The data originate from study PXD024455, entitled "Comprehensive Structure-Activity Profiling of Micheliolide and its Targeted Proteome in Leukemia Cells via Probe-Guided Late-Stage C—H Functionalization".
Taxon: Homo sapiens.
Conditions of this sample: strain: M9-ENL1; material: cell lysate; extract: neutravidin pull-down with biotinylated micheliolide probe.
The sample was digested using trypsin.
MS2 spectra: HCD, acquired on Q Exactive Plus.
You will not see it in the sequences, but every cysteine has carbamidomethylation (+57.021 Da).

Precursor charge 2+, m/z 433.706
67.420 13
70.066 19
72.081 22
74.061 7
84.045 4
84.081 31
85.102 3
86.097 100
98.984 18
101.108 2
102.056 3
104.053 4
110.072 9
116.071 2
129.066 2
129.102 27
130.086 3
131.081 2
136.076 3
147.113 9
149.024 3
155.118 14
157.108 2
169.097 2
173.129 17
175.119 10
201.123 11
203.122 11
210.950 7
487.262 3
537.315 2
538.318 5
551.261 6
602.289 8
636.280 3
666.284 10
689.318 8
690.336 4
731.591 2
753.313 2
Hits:
1. LSDGTM(ox)AR [very strong, 98%]
Modifications: oxidation on M6
Molecular formula: C33H59N11O14S
Calculated mass: 865.3964 Da
Bond coverage: 4 of 7
Protein match: DNA (cytosine-5)-methyltransferase 1 (DNMT1, P26358)
Protein positions: 1446-1453
Taxon: Homo sapiens
Interpreted peaks: 74.061 -> Imm-T, 86.097 -> Imm-L/I, 104.053 -> Imm-M, 157.108 -> y1-18, 173.129 -> a2, 175.119 -> y1, 201.123 -> b2, 487.262 -> y5-64, 551.261 -> y5, 602.289 -> y6-64, 666.284 -> y6, 689.318 -> y7-64, 753.313 -> y7